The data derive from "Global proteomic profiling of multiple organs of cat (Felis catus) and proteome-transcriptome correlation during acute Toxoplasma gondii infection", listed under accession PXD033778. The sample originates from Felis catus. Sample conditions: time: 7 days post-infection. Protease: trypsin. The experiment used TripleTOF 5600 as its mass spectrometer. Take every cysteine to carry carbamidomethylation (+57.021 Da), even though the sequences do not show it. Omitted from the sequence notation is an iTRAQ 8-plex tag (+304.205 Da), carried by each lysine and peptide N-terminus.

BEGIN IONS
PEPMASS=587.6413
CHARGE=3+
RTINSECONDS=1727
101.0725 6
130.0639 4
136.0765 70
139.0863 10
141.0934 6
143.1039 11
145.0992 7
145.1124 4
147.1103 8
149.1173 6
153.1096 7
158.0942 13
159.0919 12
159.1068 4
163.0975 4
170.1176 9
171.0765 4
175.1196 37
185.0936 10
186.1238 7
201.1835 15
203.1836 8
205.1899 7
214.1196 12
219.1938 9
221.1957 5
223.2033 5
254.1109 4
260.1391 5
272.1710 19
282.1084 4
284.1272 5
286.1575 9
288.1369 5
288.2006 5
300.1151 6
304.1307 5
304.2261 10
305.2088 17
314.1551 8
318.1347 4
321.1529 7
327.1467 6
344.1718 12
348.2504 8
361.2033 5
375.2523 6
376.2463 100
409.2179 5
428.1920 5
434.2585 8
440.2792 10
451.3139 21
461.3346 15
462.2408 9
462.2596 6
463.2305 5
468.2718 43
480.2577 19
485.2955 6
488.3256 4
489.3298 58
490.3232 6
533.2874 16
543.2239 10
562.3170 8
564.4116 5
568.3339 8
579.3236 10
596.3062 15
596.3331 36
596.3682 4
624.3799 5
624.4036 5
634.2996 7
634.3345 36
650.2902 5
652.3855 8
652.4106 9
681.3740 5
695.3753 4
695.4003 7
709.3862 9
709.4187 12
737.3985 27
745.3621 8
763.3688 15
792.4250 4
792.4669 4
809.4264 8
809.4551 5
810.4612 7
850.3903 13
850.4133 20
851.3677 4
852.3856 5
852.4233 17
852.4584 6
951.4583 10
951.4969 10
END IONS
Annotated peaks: 376.2463 b1, 136.0765 immonium Y, 489.3298 b2, 175.1196 y1, 634.3345 y5, 850.4133 y7, 533.2874 y4, 461.3346 a2, 763.3688 y6, 158.0942 y1-NH3, 159.0919 immonium W, 344.1718 y2-NH3, 709.4187 b4, 951.4583 y8, 462.2408 y3, 652.3855 b3, 745.3621 y6-H2O, 348.2504 a1, 810.4612 b5, 361.2033 y2, 260.1391 int. TW-CO, 624.4036 a3, 288.1369 int. TW, 792.4669 b5-H2O
Proposed sequence: ALYGTTSETATWR (0.99)
PTMs: only the fixed ones
Precursor mass error: -1.5 ppm
Bonds covered: 12 of 12
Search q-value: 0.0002
Protein match: Neprilysin (MME, A0ABI7WS94)
Location: 396-408